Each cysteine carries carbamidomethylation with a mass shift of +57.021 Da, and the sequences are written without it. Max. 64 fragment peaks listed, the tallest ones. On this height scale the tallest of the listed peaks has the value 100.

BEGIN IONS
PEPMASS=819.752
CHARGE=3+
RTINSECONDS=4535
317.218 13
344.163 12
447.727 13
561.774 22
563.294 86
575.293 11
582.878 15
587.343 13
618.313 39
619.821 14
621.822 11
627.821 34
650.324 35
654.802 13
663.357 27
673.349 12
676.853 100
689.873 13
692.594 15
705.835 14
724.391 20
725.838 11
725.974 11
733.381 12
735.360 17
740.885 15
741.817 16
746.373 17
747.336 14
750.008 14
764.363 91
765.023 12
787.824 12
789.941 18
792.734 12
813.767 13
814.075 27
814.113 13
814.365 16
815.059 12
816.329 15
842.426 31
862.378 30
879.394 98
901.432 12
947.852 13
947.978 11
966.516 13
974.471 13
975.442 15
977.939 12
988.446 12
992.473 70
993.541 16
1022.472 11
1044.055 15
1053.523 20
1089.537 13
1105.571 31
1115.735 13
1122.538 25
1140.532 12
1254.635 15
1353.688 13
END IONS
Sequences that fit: {"DLSVVHSDLSSIVILDNSPGAYR": 0.90}
Modified residues: none; Chemical formula: C107H173N29O37; Share of listed intensity explained: 56%; Bond coverage: 8 of 22; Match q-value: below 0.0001; Source protein: CTD nuclear envelope phosphatase 1 (CTDNEP1, O95476); Protein positions: 171-193; Protein's organism: Homo sapiens; Order not shown by the fragments: D1-S10, I12-V13, P19-R23
Peak assignments:
b11-H2O++	561.774
y5+	563.294
b12-H2O++	618.313
y6+	650.324
b13++	676.853
b14-H2O++	724.391
y7-NH3+	747.336
y7+	764.363
b15++	789.941
parent-H2O+++	813.767
parent-NH3+++	814.075
y8-NH3+	862.378
y8+	879.394
b18++	947.978
y9-H2O+	974.471
y9-NH3+	975.442
y9+	992.473
b10+	1053.523
y10+	1105.571
b11-H2O+	1122.538
b11+	1140.532

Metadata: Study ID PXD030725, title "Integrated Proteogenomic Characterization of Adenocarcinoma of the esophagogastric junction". The sample was obtained from Homo sapiens. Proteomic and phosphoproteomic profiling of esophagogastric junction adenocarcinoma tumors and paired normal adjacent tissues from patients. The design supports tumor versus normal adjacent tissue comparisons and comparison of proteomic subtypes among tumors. Conditions of this sample: material: esophagogastric junction tissue. The digest was prepared with trypsin. Analysis was carried out on autoflex.